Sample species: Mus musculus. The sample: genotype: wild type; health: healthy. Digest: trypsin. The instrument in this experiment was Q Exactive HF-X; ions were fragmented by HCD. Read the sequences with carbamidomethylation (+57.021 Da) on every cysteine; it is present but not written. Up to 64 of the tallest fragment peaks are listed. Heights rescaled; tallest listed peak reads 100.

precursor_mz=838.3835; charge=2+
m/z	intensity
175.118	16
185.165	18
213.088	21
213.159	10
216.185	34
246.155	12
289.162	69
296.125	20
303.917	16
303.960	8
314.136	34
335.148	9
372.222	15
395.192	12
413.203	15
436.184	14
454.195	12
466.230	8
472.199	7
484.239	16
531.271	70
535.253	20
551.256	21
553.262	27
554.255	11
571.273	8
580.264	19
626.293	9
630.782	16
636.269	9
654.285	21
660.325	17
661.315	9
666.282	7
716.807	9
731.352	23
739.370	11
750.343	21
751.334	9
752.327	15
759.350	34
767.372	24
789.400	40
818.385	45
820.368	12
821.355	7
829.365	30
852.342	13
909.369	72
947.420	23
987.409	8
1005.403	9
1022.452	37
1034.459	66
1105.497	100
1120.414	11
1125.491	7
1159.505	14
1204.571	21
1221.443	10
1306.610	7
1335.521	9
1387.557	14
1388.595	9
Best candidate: SAPDTVASESAEPVCR (very strong, 99%)
Formula: C67H110N20O28S | Theoretical neutral mass: 1674.7519 Da | Explained intensity: 42% | Bond coverage: 10 of 15 | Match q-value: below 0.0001 | Order not fixed by the main ion series: S1-A2, P3-T5, A11-E12, P13-V14
Fragment matches: y1 175.12, y2 335.15, y4 531.27, y6 731.35, y7 818.39, y8 947.42, y9 1034.46, y10 1105.50, y11 1204.57, y14^2 759.35, b6 571.27, y14-H2O^2 750.34, b5-H2O 454.20, b6-H2O 553.26, internal PDT-H2O 296.13, internal PDT 314.14, internal PDTV 413.20, internal PDTVA 484.24